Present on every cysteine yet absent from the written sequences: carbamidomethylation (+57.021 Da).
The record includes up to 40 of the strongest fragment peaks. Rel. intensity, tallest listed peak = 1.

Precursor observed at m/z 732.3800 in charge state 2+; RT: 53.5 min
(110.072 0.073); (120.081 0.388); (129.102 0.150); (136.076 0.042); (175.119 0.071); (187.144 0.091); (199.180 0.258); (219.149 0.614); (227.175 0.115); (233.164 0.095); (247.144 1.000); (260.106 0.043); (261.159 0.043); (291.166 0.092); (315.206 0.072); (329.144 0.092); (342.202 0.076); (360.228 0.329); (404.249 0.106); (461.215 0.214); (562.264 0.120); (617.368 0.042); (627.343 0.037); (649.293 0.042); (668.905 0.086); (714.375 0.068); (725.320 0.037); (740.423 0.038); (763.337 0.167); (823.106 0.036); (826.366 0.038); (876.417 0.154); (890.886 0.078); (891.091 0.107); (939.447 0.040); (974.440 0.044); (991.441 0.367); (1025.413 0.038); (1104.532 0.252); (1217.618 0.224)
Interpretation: VFLIDLNSTHGTF
Estimated confidence: 99%
Other candidates: none
Elemental formula: C68H102N16O20 | Precursor error: -0.1 ppm | Intensity explained: 76% | Protein: Nuclear inhibitor of protein phosphatase 1 (PPP1R8, Q12972) | Position in protein: 83-95 | Protein's organism: Homo sapiens
Peak labels: 110.072 is imm. H; 120.081 is imm. F; 199.180 is internal LI-CO; 219.149 is a2; 227.175 is internal LI; 233.164 is internal FL-CO; 247.144 is b2; 261.159 is internal FL; 342.202 is internal LID; 360.228 is b3; 461.215 is y4; 562.264 is y5; 649.293 is y6; 763.337 is y7; 876.417 is y8; 991.441 is y9; 1104.532 is y10; 1217.618 is y11

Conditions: Sample from Homo sapiens. These are HCD spectra.